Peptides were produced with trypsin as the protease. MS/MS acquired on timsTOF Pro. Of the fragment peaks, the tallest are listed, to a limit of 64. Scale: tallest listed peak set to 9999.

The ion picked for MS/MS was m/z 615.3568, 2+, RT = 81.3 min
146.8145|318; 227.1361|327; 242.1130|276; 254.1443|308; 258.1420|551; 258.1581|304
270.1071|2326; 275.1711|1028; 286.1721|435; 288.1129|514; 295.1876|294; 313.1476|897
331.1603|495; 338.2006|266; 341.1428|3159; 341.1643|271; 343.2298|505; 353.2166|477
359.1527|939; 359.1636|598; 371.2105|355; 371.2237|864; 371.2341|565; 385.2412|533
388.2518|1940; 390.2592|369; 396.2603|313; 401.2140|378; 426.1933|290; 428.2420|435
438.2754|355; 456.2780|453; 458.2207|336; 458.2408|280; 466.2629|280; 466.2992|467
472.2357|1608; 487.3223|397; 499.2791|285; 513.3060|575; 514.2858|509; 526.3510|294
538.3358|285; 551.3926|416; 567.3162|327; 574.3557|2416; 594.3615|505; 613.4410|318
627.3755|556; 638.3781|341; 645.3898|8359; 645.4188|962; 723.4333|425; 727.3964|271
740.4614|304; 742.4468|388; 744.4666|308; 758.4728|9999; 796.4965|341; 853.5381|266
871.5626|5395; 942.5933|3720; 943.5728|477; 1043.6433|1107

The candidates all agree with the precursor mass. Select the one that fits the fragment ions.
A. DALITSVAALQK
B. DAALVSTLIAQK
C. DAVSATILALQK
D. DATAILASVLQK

D. Series b and y, matched ions: 4 for A, 2 for B, 4 for C and 11 for D.

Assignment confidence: firm
Assignments:
y2-NH3: 258.1420
b3-H2O: 270.1071
y2: 275.1711
internal-TAI: 286.1721
a4: 331.1603
b4-H2O: 341.1428
b4: 359.1527
y3-NH3: 371.2341
internal-ILAS: 385.2412
y3: 388.2518
b5: 472.2357
y4: 487.3223
b6-H2O: 567.3162
y5: 574.3557
y6-H2O: 627.3755
y6: 645.3898
y7-H2O: 740.4614
y7: 758.4728
y8-H2O: 853.5381
y8: 871.5626
y9: 942.5933
y10: 1043.6433